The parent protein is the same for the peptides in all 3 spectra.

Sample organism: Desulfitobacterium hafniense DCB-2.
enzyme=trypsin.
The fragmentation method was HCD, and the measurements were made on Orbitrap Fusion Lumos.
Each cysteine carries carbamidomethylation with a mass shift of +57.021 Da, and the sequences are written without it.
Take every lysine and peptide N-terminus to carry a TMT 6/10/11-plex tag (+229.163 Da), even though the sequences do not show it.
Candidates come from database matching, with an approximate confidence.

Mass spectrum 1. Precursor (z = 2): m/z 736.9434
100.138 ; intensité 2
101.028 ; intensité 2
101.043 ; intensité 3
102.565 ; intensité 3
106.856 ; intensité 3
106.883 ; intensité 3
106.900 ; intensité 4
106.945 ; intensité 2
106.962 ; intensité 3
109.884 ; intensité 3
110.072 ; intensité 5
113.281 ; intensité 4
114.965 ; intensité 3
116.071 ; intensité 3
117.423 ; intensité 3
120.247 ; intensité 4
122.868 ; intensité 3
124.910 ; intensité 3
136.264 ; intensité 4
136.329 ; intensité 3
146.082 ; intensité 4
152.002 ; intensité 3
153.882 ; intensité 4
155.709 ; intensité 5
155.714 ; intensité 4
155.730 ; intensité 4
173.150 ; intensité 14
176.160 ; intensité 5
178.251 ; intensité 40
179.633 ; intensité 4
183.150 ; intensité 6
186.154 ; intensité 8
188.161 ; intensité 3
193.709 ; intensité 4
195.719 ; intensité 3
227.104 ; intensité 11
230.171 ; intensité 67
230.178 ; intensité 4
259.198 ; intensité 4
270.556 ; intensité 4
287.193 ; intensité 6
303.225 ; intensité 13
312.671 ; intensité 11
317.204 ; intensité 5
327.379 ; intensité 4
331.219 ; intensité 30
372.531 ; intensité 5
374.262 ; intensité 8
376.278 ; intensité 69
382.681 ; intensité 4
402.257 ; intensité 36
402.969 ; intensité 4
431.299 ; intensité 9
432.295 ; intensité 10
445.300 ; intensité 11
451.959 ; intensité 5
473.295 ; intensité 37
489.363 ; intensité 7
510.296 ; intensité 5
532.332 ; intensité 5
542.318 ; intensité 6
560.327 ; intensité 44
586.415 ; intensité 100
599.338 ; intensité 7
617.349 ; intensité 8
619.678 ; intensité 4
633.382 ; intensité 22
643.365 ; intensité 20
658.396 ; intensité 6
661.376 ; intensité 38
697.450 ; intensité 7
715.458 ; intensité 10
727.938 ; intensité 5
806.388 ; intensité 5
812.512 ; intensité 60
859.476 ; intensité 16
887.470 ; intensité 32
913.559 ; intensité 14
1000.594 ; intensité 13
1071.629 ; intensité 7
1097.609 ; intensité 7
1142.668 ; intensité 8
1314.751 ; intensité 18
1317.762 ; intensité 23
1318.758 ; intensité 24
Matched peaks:
- 586.42: y3
- 376.28: y1
- 230.17: whole tag
- 812.51: y5
- 560.33: b4
- 661.38: b5
- 473.30: b3
- 402.26: b2
- 887.47: b7
- 331.22: b1
- 633.38: a5
- 643.37: b5-H2O
- 859.48: a7
- 913.56: y6
- 303.23: a1
- 1000.59: y7
- 445.30: a3
- 227.10: PE internal
- 715.46: y4
- 374.26: a2
- 1142.67: y9
- 697.45: y4-H2O
- 1097.61: b9
- 1071.63: y8
- 489.36: y2
- 542.32: b4-H2O
- 532.33: a4
- 727.94: p-H2O++
Top hit: TAASTPEPIK (99%)

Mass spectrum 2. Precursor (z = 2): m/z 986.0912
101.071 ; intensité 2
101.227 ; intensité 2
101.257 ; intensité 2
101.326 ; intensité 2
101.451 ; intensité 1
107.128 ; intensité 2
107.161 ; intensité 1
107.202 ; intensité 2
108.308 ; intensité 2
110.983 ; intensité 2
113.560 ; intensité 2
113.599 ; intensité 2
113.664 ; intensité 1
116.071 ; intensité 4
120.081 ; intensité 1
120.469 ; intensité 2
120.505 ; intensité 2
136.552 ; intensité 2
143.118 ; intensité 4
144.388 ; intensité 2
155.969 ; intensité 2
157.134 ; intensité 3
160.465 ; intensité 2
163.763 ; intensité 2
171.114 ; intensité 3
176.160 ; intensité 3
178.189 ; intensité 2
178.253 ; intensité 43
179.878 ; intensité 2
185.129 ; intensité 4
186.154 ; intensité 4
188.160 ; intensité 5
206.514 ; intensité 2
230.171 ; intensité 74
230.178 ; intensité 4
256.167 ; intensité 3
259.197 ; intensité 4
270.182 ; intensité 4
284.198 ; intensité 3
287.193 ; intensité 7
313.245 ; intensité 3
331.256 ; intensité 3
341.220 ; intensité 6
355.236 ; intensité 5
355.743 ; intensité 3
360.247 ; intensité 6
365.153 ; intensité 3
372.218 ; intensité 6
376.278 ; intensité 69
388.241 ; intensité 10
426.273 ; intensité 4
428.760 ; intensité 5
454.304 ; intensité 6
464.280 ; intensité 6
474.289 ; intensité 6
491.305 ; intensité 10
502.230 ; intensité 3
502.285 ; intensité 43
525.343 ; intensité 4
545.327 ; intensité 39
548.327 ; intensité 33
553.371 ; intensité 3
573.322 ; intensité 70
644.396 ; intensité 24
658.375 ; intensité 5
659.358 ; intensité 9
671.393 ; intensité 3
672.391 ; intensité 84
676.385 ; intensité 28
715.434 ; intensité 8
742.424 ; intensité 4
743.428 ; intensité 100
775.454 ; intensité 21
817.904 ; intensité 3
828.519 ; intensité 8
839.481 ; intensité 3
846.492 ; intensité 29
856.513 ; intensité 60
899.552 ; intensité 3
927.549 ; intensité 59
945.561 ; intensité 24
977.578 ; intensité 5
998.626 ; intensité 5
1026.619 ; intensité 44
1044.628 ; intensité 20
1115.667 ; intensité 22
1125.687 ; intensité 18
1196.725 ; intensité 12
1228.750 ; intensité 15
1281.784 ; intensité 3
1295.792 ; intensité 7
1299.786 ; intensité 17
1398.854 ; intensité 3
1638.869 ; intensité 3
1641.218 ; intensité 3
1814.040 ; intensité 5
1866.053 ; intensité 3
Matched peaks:
- 743.43: b6
- 672.39: b5
- 230.17: whole tag
- 573.32: b4
- 376.28: y1
- 856.51: b7
- 927.55: b8
- 1026.62: b9
- 502.29: b3
- 545.33: a4
- 548.33: y3
- 846.49: y6
- 676.39: y4
- 644.40: a5
- 945.56: y7
- 1115.67: y9
- 775.45: y5
- 1044.63: y8
- 1125.69: b10
- 1299.79: y11
- 1228.75: y10
- 1196.73: b11
- 388.24: b2
- 491.31: y2
- 659.36: y4-NH3
- 715.43: a6
- 828.52: a7
- 287.19: b1
- 1295.79: b12
- 360.25: a2
- 341.22: AVVA internal
- 474.29: a3
- 998.63: a9
- 977.58: p-NH3++
- 658.38: y4-H2O
- 355.24: AVAI internal
- 270.18: AVV internal
- 143.12: AV-CO internal
- 185.13: AI internal
- 259.20: a1
- 899.55: a8
- 1398.85: y12
- 256.17: AIA internal
- 171.11: AV internal
- 1281.78: y11-H2O
- 839.48: b7-NH3
- 284.20: VAI internal
- 157.13: AI-CO internal
- 101.07: imm Q
Top hit: GTNAVAIAVVAVQGDK (99%)

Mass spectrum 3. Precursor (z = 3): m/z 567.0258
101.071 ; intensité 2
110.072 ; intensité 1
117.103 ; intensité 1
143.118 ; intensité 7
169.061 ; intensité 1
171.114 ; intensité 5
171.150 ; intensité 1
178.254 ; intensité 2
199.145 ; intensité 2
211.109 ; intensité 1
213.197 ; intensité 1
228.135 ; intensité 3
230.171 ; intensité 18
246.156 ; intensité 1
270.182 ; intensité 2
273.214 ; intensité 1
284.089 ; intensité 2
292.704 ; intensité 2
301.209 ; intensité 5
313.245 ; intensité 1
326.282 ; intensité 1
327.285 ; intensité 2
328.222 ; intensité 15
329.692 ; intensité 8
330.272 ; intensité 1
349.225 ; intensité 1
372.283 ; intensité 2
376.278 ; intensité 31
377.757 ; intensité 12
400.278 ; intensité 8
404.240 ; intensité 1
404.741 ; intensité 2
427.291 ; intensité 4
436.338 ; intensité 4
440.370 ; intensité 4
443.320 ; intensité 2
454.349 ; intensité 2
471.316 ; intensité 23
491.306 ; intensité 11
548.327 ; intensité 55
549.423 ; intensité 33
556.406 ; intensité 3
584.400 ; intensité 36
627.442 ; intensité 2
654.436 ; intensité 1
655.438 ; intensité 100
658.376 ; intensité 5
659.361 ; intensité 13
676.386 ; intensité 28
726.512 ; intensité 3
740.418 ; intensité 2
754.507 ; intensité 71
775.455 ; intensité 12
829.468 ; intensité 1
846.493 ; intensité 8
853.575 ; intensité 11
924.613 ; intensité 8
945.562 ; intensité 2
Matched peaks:
- 655.44: b5
- 754.51: b6
- 548.33: y3
- 584.40: b4
- 376.28: y1
- 676.39: y4
- 471.32: b3
- 230.17: whole tag
- 659.36: y4-NH3
- 775.46: y5
- 853.58: b7
- 491.31: y2
- 846.49: y6
- 400.28: b2
- 329.69: y4-H2O++
- 924.61: b8
- 143.12: VA-CO internal
- 171.11: VA internal
- 658.38: y4-H2O
- 301.21: b1
- 228.14: VQ internal
- 726.51: a6
- 556.41: a4
- 101.07: imm Q
- 627.44: a5
- 945.56: y7
- 270.18: AVV internal
- 372.28: a2
- 443.32: a3
- 199.15: VV internal
- 273.21: a1
- 246.16: y2++
- 171.15: VV-CO internal
- 829.47: y6-NH3
Top hit: AVAIAVVAVQGDK (99%)

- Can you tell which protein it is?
  Uncharacterized protein (Dhaf_3720, B8FRH6).

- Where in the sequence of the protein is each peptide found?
  TAASTPEPIK (28-37), GTNAVAIAVVAVQGDK (47-62), AVAIAVVAVQGDK (50-62).

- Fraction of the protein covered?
  26 of 183 residues; coverage 14%.